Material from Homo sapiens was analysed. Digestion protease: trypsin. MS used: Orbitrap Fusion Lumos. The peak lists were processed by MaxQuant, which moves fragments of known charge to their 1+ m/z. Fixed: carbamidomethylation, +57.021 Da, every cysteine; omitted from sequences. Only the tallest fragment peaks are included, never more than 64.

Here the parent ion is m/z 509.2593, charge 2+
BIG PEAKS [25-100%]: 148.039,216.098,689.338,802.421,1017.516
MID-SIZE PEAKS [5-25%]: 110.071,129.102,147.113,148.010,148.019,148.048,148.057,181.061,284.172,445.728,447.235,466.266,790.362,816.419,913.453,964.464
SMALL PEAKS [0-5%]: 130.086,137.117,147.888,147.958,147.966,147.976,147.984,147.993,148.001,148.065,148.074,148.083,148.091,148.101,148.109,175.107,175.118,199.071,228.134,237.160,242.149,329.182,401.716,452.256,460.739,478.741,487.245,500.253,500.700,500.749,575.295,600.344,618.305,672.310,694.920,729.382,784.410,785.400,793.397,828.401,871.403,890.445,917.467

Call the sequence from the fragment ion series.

The neutral mass calculated from the precursor m/z 509.2593 and charge 2+ is 1016.504 Da.

y fragments, read from the C-terminus, starting with one water and one proton (19.018):
y1 147.113: +128.095 = K
y2 284.172: +137.059 = H
y3 447.235: +163.063 = Y
y4 575.295: +128.060 = Q
y5 689.338: +114.043 = N
y6 802.421: +113.083 = L/I
Mass difference, last y ion to MH+: 215.09 = perhaps N + T, or Q + S (order unknown)

b series | from N-terminus | start H+ (1.007):
b2 216.098: +215.091 = perhaps N + T, or Q + S (order unknown)
b3 329.182: +113.084 = L/I
b? 871.403: +542.221 = residues left unassigned
The gap from the last b ion to the whole peptide (MH+, less water) is 128.10, which corresponds to K

Reading, N- to C-terminus: [215.091]LNQYHK (unresolved stretches are given as masses). L = Leu or Ile.

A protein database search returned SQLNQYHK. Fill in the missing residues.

- SQ: calculated 215.091, observed 215.091
Total: 1016.504 Da calculated, 1016.504 Da from the precursor.

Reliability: 0.99
Fragment annotation: y1 (147.11); y2 (284.17); y3 (447.24); y4 (575.30); y5 (689.34); y6 (802.42); y6++ (401.72); b2 (216.10); b3 (329.18); b7 (871.40); y1-H2O (129.10); y1-NH3 (130.09); y5-NH3 (672.31); y6-NH3 (785.40); y7-NH3 (913.45); b2-NH3 (199.07); p-H2O++ (500.25); p-NH3++ (500.75); p (1017.52); imm H (110.07)